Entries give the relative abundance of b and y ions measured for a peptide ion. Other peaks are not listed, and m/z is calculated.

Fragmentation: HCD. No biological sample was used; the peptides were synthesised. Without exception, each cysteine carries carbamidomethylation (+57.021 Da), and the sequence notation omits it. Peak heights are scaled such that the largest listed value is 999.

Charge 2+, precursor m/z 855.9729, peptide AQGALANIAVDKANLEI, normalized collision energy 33
132.102	40	y1
200.103	589	b2
257.124	999	b3
261.145	60	y2
328.162	519	b4
374.229	30	y3
441.246	200	b5
488.271	10	y4
512.283	90	b6
559.309	10	y5
612.341	10	b13++
626.326	110	b7
687.404	150	y6
739.410	140	b8
802.430	210	y7
810.447	30	b9
901.499	140	y8
909.515	30	b10
972.536	290	y9
1085.620	80	y10
1152.637	10	b12
1199.663	120	y11
1223.674	30	b13
1270.700	150	y12
1337.717	40	b14
1383.784	60	y13
1450.801	10	b15
1511.843	60	y15

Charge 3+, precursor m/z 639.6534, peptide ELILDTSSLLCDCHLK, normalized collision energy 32
147.113	320	y1
243.134	999	b2
260.197	190	y2
356.218	210	b3
397.256	190	y3
469.302	20	b4
557.286	80	y4
573.276	50	y9++
616.792	40	y10++
667.316	60	y11++
672.313	120	y5
724.829	470	y12++
781.371	420	y13++
832.344	220	y6
837.913	130	y14++
945.428	220	y7
1058.512	80	y8
1145.544	60	y9
1232.576	30	y10
1448.651	80	y12

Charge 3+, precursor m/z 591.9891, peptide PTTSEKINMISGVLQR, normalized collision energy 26
175.119	40	y1
199.108	170	b2
303.178	40	y2
330.195	30	y6++
416.262	110	y3
436.230	30	b8++
501.750	140	b9++
515.330	40	y4
516.230	60	b5
558.292	100	b10++
572.352	260	y5
601.808	50	b11++
629.869	30	y11++
644.325	40	b6
659.383	999	y6
694.390	40	y12++
737.906	130	y13++
757.409	70	b7
772.468	250	y7
788.430	579	y14++
838.954	420	y15++
871.452	30	b8
903.508	60	y8
1002.492	140	b9
1017.551	110	y9
1115.577	20	b10
1130.635	30	y10

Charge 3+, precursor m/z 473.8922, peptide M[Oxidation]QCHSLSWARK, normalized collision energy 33
147.113	70	y1
276.101	80	b2
280.669	90	y4++
287.099	90	b4++
303.214	50	y2
324.185	190	y5++
330.615	170	b5++
374.251	430	y3
380.727	20	y6++
424.243	70	y7++
430.673	20	b7++
436.132	50	b3
492.772	190	y8++
559.231	10	b9++
560.330	509	y4
572.788	300	y9++
573.191	60	b4
636.817	50	y10++
647.362	999	y5
660.223	90	b5
760.446	200	y6
773.307	20	b6
847.478	230	y7
860.339	20	b7
984.537	30	y8

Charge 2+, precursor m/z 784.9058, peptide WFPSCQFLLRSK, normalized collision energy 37
147.113	30	y1
334.155	80	b2
390.246	150	y3
503.330	140	y4
526.289	60	y8++
569.805	100	y9++
616.414	190	y5
618.332	310	y10++
691.866	50	y11++
763.482	310	y6
891.541	210	y7
1051.572	220	y8
1138.604	440	y9
1235.656	999	y10
1382.725	40	y11

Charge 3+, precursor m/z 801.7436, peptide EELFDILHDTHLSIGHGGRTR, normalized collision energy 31
175.119	190	y1
259.092	619	b2
370.699	51	y7++
372.177	202	b3
432.268	38	y3
470.757	76	y9++
527.299	63	y10++
546.311	38	y5
595.829	76	y11++
634.272	76	b5
646.353	607	y12++
683.370	63	y6
703.866	405	y13++
740.391	76	y7
747.356	51	b6
772.395	999	y14++
828.938	771	y15++
885.480	506	y16++
929.460	164	b16++
940.507	51	y9
942.993	569	y17++
1016.527	582	y18++
1064.532	139	b19++
1073.069	253	y19++
1190.650	51	y11
1291.698	63	y12

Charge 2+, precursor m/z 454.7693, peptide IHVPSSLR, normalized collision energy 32
175.119	190	y1
251.150	609	b2
350.219	240	b3
398.227	70	y7++
462.267	20	y4
559.320	999	y5
658.388	490	y6
795.447	20	y7

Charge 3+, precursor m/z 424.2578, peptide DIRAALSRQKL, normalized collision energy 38
132.102	590	y1
193.113	120	b3++
228.632	60	b4++
229.118	96	b2
260.197	120	y2
264.150	24	b5++
316.198	36	y5++
372.740	24	y6++
385.219	505	b3
388.255	12	y3
442.259	493	b8++
443.777	36	y8++
456.257	566	b4
506.288	253	b9++
521.828	674	y9++
527.294	999	b5
544.357	72	y4
570.336	361	b10++
578.370	36	y10++
631.389	530	y5
640.378	156	b6
744.473	144	y6
815.510	36	y7
883.511	24	b8

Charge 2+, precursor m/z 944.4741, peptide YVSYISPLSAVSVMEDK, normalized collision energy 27
147.113	30	y1
262.140	30	y2
263.139	210	b2
350.171	200	b3
391.182	30	y3
513.234	110	b4
522.223	120	y4
588.302	70	y11++
621.291	30	y5
626.318	80	b5
631.818	30	y12++
708.323	150	y6
713.350	50	b6
807.392	60	y7
878.429	70	y8
923.487	30	b8
965.461	140	y9
1078.545	30	y10
1175.598	889	y11
1262.630	999	y12
1375.714	320	y13
1538.777	80	y14
1625.809	190	y15
1626.808	100	b15

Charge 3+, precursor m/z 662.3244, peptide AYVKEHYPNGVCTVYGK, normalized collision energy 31
147.113	180	y1
204.134	539	y2
235.108	789	b2
334.176	130	b3
364.176	40	y6++
364.690	190	b6++
367.198	679	y3
413.710	20	y7++
446.222	100	b7++
466.266	210	y4
547.769	999	y10++
551.769	80	b9++
567.314	260	y5
580.280	110	b10++
591.314	130	b5
629.300	210	y11++
629.814	190	b11++
697.830	110	y12++
709.830	40	b12++
727.344	719	y6
728.373	909	b6
760.354	110	b13++
762.351	110	y13++
826.413	639	y7
875.933	559	y15++
883.434	480	y8
891.436	849	b7
997.477	360	y9
1094.530	859	y10
1258.621	30	b11

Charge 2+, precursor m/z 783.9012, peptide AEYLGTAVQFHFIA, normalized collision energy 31
201.087	649	b2
203.139	20	y2
350.207	20	y3
364.150	999	b3
431.235	10	y7++
477.234	70	b4
487.266	240	y4
534.256	40	b5
602.330	10	y11++
634.335	110	y5
635.304	50	b6
706.341	30	b7
762.393	140	y6
861.462	170	y7
932.499	150	y8
1033.547	130	y9
1090.568	619	y10
1203.652	160	y11
1366.715	50	y12

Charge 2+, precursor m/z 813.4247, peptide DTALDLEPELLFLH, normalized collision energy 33
156.077	925	y1
217.082	518	b2
269.161	592	y2
288.119	999	b3
401.203	407	b4
416.229	740	y3
434.750	111	y7++
516.230	407	b5
529.313	259	y4
629.314	111	b6
642.397	148	y5
758.357	37	b7
868.493	851	y7
997.535	148	y8
1110.619	37	y9

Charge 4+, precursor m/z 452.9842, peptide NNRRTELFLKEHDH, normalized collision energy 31
156.077	640	y1
204.585	77	y3++
269.106	51	y4++
271.104	256	y2
271.151	26	b4++
333.154	51	y5++
386.196	256	b6++
408.163	205	y3
442.738	384	b7++
467.925	154	b11+++
513.611	205	b12+++
516.273	999	b8++
519.772	51	y8++
537.205	307	y4
551.953	410	b13+++
572.815	589	b9++
636.862	307	b10++
665.300	154	y5
701.383	77	b11++
778.384	26	y6

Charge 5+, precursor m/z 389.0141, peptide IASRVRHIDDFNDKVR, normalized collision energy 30
175.119	441	y1
185.128	35	b2
201.645	151	y3++
259.158	197	y4++
274.187	999	y2
316.180	139	y5++
342.219	35	b6++
388.548	46	b10+++
389.714	511	y6++
402.282	500	y3
410.749	116	b7++
420.211	58	y10+++
447.227	139	y7++
504.741	81	y8++
517.309	465	y4
524.804	35	b9++
561.283	23	y9++
582.318	128	b10++
629.812	23	y10++
631.352	151	y5
655.852	23	b11++
778.421	23	y6